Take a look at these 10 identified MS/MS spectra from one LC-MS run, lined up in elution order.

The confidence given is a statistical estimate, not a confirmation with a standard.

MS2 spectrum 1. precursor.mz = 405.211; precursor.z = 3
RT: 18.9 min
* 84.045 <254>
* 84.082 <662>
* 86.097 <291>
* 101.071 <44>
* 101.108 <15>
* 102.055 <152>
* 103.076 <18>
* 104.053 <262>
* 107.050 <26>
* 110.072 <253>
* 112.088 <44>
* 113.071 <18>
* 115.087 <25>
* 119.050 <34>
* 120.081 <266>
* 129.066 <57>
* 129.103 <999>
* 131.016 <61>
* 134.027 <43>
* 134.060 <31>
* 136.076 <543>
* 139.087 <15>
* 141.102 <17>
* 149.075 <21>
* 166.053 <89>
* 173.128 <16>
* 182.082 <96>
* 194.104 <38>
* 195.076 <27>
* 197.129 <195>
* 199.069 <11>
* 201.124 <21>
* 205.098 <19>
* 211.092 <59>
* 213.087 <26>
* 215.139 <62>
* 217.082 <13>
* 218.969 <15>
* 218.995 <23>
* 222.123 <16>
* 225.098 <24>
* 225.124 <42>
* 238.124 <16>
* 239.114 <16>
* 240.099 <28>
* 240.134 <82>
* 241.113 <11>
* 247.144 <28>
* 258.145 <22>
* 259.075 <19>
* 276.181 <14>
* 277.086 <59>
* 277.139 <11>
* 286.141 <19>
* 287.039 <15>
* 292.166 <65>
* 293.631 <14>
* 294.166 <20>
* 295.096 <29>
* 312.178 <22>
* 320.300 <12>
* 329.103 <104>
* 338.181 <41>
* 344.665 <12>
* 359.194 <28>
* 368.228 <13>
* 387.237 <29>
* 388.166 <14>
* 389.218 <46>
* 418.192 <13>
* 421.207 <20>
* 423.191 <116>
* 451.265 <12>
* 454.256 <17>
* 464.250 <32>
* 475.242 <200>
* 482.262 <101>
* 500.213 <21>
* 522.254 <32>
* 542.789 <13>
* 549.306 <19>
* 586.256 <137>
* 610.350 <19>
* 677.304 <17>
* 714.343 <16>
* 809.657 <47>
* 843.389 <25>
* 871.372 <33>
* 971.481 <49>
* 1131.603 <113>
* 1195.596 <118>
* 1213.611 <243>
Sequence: ELKEKYKEM[+15.9949] - high, 99%
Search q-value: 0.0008
Neutral mass: 1212.611 Da
Marked peaks: 84.045 imm E-H2O; 84.082 imm K-NH3; 86.097 imm L/I; 101.108 imm K; 102.055 a1; 104.053 imm M; 136.076 imm Y; 166.053 y1; 215.139 a2; 225.124 b2-H2O; 277.086 y2-H2O; 293.631 y4(2+); 295.096 y2; 359.194 y3-CH4SO; 421.207 internal-EKY; 423.191 y3; 451.265 b7-H2O(2+); 482.262 b4-H2O; 522.254 y4-CH4SO; 542.789 y8(2+); 549.306 internal-KEKY; 586.256 y4; 610.350 b5-H2O; 714.343 y5; 843.389 y6; 971.481 y7; 1213.611 precursor

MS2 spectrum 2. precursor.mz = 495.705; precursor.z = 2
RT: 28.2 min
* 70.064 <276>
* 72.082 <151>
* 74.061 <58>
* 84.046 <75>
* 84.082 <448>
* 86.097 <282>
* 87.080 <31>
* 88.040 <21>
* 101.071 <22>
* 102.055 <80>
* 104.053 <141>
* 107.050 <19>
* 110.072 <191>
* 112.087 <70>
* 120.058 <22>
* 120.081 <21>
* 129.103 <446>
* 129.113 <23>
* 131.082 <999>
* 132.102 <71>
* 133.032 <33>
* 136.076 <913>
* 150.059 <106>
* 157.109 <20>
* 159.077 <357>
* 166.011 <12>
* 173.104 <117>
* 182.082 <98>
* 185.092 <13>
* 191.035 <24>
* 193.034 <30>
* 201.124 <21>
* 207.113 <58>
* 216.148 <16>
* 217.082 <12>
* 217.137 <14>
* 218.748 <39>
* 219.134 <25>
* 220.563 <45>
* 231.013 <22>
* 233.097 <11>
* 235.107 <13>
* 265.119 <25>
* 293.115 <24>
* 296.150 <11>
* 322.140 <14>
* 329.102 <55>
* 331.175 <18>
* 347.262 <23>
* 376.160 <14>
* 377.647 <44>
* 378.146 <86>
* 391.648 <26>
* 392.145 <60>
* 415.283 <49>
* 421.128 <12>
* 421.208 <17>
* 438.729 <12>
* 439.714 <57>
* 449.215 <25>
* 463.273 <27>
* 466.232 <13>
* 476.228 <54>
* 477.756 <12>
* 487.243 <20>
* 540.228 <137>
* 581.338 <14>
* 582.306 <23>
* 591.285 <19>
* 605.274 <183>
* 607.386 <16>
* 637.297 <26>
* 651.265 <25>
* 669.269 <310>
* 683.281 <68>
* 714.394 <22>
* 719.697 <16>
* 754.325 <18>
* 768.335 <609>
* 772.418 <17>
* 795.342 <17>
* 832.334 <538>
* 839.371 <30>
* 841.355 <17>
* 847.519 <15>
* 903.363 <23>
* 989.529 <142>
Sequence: SAYERSM[+15.9949]M - high, 99%
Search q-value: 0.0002
Neutral mass: 989.395 Da
Marked peaks: 84.046 imm E-H2O; 102.055 imm E; 104.053 imm M; 112.087 imm R-NH3; 129.113 imm R; 131.082 a2; 136.076 imm Y; 150.059 y1; 159.077 b2; 207.113 internal-AY-CO; 233.097 y2-CH4SO; 235.107 internal-AY; 265.119 internal-YE-CO; 293.115 internal-YE; 322.140 b3; 449.215 internal-YER; 476.228 y4-CH4SO; 540.228 y4; 605.274 y5-CH4SO; 651.265 y5-H2O; 669.269 y5; 768.335 y6-CH4SO; 832.334 y6; 839.371 y7-CH4SO; 841.355 b7; 903.363 y7

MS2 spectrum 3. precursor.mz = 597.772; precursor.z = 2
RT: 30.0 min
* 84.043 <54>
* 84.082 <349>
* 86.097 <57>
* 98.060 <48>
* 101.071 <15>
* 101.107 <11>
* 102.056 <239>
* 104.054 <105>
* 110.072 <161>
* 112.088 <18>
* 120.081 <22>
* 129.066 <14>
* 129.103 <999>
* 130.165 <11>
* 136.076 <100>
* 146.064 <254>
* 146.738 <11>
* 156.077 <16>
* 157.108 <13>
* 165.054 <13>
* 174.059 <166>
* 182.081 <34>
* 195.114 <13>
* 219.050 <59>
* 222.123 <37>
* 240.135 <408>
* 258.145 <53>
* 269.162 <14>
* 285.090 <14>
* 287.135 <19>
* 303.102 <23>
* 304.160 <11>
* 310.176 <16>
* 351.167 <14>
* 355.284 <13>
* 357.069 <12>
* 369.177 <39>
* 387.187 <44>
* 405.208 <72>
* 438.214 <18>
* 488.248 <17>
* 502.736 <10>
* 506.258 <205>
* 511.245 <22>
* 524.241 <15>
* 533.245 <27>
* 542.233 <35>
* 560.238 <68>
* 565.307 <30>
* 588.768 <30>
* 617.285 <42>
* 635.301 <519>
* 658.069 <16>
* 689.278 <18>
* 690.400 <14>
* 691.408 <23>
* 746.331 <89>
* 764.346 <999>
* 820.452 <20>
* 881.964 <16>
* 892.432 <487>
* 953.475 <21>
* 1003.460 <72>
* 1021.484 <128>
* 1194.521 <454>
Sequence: [+42.0106]-MEKEETTRE - high, 99%
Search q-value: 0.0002
Neutral mass: 1193.529 Da
Marked peaks: 84.043 imm E-H2O; 84.082 imm K-NH3; 101.107 imm K; 102.056 imm E; 104.054 imm M; 112.088 imm R-NH3; 146.064 a1; 174.059 b1; 240.135 internal-EK-H2O; 258.145 internal-EK; 285.090 b2-H2O; 287.135 y2-NH3; 303.102 b2; 304.160 y2; 369.177 internal-EKE-H2O; 387.187 internal-EKE; 405.208 y3; 438.214 y7-NH3(2+); 488.248 y4-H2O; 502.736 y8-NH3(2+); 506.258 y4; 511.245 y8(2+); 524.241 b8(2+); 542.233 b4-H2O; 560.238 b4; 588.768 precursor-H2O(2+); 617.285 y5-H2O; 635.301 y5; 689.278 b5; 746.331 y6-H2O; 764.346 y6; 892.432 y7; 1003.460 y8-H2O; 1021.484 y8

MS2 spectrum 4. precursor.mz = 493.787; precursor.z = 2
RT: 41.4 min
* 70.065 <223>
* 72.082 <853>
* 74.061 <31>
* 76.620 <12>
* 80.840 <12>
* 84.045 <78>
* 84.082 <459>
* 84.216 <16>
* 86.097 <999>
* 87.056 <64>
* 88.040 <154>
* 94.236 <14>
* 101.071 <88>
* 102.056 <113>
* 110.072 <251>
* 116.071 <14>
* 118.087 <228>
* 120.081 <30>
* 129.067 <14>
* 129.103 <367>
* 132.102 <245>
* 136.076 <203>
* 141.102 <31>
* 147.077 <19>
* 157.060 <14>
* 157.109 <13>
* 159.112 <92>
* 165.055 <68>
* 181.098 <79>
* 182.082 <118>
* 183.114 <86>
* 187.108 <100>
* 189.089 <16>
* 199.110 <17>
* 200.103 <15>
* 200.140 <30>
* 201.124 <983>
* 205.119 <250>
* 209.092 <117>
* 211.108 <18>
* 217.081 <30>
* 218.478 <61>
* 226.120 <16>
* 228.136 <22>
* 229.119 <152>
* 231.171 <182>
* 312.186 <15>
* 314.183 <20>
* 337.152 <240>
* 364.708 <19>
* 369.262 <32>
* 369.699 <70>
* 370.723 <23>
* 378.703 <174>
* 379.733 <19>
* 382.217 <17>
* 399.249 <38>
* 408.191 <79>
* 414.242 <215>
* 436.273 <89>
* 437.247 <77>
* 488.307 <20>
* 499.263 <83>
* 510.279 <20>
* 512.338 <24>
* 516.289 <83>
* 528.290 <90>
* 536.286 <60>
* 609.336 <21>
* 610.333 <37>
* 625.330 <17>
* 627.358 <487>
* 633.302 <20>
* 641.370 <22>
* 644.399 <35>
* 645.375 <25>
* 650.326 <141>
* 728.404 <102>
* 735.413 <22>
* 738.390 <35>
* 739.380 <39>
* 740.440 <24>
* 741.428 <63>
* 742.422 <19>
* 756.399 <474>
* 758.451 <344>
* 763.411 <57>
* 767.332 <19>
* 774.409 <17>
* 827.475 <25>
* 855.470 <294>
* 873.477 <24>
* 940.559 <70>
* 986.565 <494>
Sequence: DLNRKEVL - high, 99%
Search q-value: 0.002
Neutral mass: 985.559 Da
Marked peaks: 72.082 imm V; 84.045 imm E-H2O; 84.082 imm K-NH3; 86.097 imm L/I; 87.056 imm N; 88.040 a1; 102.056 imm E; 132.102 y1; 200.140 internal-LN-CO; 201.124 a2; 211.108 b2-H2O; 228.136 internal-LN; 229.119 b2; 231.171 y2; 314.183 b5(2+); 369.699 b6-H2O(2+); 370.723 y6-H2O(2+); 378.703 b6(2+); 379.733 y6(2+); 399.249 internal-NRK; 436.273 y7(2+); 488.307 y4; 499.263 b4; 528.290 internal-NRKE; 610.333 b5-NH3; 627.358 b5; 728.404 a6; 738.390 b6-H2O; 739.380 b6-NH3; 740.440 y6-H2O; 741.428 y6-NH3; 756.399 b6; 758.451 y6; 827.475 a7; 855.470 b7; 986.565 precursor

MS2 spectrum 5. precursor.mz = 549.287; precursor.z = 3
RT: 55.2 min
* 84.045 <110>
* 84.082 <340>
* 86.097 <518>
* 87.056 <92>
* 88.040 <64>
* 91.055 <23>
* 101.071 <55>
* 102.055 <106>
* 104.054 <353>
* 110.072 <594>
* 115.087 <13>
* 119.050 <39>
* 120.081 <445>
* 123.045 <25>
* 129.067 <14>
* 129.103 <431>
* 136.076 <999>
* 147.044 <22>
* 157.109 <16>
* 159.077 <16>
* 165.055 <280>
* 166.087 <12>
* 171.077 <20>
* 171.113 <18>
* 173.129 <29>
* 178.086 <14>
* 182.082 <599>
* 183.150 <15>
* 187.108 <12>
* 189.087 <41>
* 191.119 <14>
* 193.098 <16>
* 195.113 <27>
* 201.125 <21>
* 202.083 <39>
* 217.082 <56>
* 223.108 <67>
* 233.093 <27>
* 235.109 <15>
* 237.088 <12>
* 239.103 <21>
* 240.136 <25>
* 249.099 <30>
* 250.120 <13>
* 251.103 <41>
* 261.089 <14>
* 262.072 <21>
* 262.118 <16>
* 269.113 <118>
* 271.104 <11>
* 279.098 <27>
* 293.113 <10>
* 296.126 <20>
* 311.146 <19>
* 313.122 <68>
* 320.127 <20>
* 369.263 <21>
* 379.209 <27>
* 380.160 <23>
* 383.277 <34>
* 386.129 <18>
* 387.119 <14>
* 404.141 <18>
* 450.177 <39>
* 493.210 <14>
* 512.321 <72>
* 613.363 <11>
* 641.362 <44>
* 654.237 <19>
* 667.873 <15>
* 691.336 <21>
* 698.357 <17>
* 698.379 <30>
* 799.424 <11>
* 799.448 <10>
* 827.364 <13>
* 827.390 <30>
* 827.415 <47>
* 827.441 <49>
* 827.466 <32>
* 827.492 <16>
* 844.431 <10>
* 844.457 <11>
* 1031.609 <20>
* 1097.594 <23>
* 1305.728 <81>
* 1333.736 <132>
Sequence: RLLEEGEKIQHMY - high, 99%
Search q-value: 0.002
Neutral mass: 1644.839 Da
Marked peaks: 84.045 imm E-H2O; 84.082 imm K-NH3; 86.097 imm L/I; 101.071 imm Q; 102.055 imm E; 104.054 imm M; 110.072 imm H; 136.076 imm Y; 182.082 y1; 313.122 y2; 379.209 internal-IQH; 383.277 b3; 450.177 y3; 512.321 b4; 613.363 a5; 641.362 b5; 691.336 y5; 698.379 b6; 827.415 b7; 1305.728 a11; 1333.736 b11

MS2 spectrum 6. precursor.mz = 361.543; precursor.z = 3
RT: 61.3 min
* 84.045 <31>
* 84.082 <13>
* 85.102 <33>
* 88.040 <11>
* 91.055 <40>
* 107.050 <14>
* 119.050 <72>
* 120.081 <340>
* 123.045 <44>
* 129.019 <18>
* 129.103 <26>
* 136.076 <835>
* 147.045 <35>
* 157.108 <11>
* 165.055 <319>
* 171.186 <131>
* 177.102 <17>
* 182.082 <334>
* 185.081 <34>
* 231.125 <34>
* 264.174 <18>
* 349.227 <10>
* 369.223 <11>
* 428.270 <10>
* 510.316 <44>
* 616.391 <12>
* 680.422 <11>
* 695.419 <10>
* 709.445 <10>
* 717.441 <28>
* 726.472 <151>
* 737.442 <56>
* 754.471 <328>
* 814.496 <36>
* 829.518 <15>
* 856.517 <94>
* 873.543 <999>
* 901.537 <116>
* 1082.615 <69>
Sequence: RTLRIGGFY - high, 99%
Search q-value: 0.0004
Neutral mass: 1081.607 Da
Marked peaks: 120.081 imm F; 136.076 imm Y; 182.082 y1; 264.174 b4(2+); 349.227 b6(2+); 369.223 b7-NH3(2+); 510.316 b4-NH3; 680.422 b6-NH3; 726.472 a7; 737.442 b7-NH3; 754.471 b7; 873.543 a8; 901.537 b8; 1082.615 precursor

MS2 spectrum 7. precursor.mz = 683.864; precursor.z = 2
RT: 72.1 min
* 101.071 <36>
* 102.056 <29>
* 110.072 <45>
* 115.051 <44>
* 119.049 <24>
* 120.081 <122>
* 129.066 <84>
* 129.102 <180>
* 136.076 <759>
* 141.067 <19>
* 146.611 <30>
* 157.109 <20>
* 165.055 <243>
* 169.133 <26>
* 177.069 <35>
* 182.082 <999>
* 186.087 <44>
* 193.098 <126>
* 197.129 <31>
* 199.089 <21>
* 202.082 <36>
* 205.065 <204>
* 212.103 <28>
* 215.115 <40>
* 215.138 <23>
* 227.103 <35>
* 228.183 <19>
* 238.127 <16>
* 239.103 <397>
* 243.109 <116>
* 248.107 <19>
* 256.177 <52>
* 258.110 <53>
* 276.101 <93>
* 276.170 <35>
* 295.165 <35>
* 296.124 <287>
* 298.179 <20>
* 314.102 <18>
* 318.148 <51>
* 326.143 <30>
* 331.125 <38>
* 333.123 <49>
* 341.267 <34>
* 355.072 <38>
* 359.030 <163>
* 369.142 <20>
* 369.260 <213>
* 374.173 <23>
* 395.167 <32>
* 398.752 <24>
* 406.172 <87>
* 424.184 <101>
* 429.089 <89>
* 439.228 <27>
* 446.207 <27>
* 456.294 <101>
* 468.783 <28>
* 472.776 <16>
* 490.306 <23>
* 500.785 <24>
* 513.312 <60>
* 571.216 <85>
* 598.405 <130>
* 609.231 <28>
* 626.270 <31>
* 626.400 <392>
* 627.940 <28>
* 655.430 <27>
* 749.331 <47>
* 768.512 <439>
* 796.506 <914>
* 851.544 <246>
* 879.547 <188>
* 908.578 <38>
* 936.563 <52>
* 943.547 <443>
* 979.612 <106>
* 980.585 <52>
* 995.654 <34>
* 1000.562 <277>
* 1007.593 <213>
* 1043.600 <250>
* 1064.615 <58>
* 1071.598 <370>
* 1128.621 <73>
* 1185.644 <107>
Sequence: RVLSGLGLM[+15.9949]GAGGY - high, 99%
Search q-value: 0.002
Neutral mass: 1365.713 Da
Marked peaks: 101.071 internal-GA-CO; 115.051 internal-GG; 129.066 internal-GA; 136.076 imm Y; 177.069 internal-M[+15.9949]G-CO; 182.082 y1; 186.087 internal-GAG; 205.065 internal-M[+15.9949]G; 228.183 a2; 239.103 y2; 243.109 internal-GAGG; 256.177 b2; 276.101 internal-M[+15.9949]GA; 296.124 y3; 318.148 internal-GLM[+15.9949]; 333.123 internal-M[+15.9949]GAG; 341.267 a3; 369.260 b3; 398.752 b8(2+); 424.184 y5; 456.294 b4; 500.785 b10(2+); 513.312 b5; 571.216 y6; 598.405 a6; 626.400 b6; 768.512 a8; 796.506 b8; 879.547 b9-CH4SO; 936.563 b10-CH4SO; 943.547 b9; 1000.562 b10; 1043.600 a11; 1071.598 b11; 1128.621 b12; 1185.644 b13

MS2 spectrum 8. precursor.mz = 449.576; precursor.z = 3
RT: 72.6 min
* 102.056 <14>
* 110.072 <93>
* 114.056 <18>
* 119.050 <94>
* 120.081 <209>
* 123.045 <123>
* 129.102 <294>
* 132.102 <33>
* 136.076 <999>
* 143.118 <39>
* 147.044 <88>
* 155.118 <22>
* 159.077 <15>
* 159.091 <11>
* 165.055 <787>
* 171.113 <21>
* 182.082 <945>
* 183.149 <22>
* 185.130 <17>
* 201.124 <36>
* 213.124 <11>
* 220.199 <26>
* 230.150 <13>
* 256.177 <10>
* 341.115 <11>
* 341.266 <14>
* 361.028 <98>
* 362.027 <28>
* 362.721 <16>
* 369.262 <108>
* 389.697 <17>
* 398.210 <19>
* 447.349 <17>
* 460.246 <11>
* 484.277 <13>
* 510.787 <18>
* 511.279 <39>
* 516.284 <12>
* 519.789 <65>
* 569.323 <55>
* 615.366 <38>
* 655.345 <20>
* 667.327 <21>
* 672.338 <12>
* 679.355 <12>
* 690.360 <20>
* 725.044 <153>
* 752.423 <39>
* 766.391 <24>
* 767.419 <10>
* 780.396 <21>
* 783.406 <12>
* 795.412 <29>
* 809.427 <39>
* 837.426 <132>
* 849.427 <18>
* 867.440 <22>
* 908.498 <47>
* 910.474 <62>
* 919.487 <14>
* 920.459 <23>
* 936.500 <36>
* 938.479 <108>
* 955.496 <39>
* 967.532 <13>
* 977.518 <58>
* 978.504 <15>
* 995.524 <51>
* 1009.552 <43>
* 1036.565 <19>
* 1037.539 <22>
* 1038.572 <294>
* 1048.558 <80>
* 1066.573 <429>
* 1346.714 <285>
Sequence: KTFFRDLSAVY - high, 99%
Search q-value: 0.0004
Neutral mass: 1345.706 Da
Marked peaks: 120.081 imm F; 136.076 imm Y; 143.118 internal-AV-CO; 159.077 internal-SA; 171.113 internal-AV; 182.082 y1; 201.124 internal-LS; 213.124 b2-NH3; 230.150 b2; 389.697 b6-NH3(2+); 398.210 b6(2+); 667.327 y6; 767.419 a6; 795.412 b6; 908.498 b7; 967.532 a8; 977.518 b8-H2O; 978.504 b8-NH3; 995.524 b8; 1038.572 a9; 1048.558 b9-H2O; 1066.573 b9; 1346.714 precursor

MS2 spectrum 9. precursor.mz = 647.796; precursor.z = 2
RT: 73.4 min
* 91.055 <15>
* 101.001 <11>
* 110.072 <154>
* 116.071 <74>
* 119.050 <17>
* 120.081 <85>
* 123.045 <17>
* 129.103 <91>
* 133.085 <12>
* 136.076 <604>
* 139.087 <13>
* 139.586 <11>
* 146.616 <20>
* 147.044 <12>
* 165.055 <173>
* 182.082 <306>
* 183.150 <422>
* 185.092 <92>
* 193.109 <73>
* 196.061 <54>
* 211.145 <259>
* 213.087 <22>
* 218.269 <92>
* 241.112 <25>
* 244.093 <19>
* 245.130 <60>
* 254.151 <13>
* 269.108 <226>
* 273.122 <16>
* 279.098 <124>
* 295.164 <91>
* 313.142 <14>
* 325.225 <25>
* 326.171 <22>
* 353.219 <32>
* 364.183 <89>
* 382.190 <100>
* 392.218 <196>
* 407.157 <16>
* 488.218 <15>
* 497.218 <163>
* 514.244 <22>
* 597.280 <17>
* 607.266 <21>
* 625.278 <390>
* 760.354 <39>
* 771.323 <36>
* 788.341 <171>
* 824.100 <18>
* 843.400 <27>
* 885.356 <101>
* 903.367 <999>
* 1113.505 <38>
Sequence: HMIDQYDPLY - high, 99%
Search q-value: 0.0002
Neutral mass: 1293.577 Da
Marked peaks: 110.072 imm H; 136.076 imm Y; 182.082 y1; 183.150 internal-PL-CO; 185.092 internal-DP-CO; 211.145 internal-PL; 213.087 internal-DP; 241.112 a2; 244.093 internal-DQ; 269.108 b2; 279.098 internal-YD; 295.164 y2; 313.142 b5(2+); 326.171 internal-DPL; 364.183 b3-H2O; 382.190 b3; 392.218 y3; 407.157 internal-DQY; 488.218 internal-MIDQ; 497.218 b4; 597.280 a5; 607.266 b5-H2O; 625.278 b5; 788.341 b6; 885.356 b7-H2O; 903.367 b7; 1113.505 b9

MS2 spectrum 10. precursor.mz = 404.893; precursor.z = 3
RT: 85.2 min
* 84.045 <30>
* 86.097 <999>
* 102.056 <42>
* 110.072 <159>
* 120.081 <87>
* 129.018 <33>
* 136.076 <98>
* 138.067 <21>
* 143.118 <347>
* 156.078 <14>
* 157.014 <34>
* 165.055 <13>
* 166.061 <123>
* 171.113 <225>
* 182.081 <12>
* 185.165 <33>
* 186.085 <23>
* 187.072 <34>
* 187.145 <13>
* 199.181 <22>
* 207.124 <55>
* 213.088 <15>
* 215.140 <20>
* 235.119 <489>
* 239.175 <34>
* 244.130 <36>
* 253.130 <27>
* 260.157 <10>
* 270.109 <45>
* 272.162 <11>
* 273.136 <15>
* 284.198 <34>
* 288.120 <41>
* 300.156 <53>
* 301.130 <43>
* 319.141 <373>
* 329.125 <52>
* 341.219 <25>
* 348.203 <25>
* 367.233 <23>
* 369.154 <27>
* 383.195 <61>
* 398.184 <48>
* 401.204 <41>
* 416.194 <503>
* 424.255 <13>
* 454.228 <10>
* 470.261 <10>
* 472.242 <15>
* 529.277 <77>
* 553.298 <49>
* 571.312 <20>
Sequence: AVLGETLIPHY - high, 99%
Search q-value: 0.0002
Neutral mass: 1211.657 Da
Marked peaks: 84.045 imm E-H2O; 86.097 imm L/I; 102.056 imm E; 110.072 imm H; 136.076 imm Y; 143.118 a2; 171.113 b2; 182.081 y1; 187.072 internal-GE; 187.145 internal-TL-CO; 207.124 internal-PH-CO; 215.140 internal-TL; 235.119 internal-PH; 270.109 internal-GET-H2O; 284.198 b3; 288.120 internal-GET; 300.156 internal-LGE; 301.130 y2-H2O; 319.141 y2; 341.219 b4; 348.203 internal-IPH; 398.184 y3-H2O; 401.204 internal-LGET; 416.194 y3; 470.261 b5; 529.277 y4; 553.298 b6-H2O; 571.312 b6

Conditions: Species of origin: Homo sapiens. The sample: extract: MHC class I immunoprecipitated peptides. No protease was added before measurement. Spectra were acquired on orbitrap.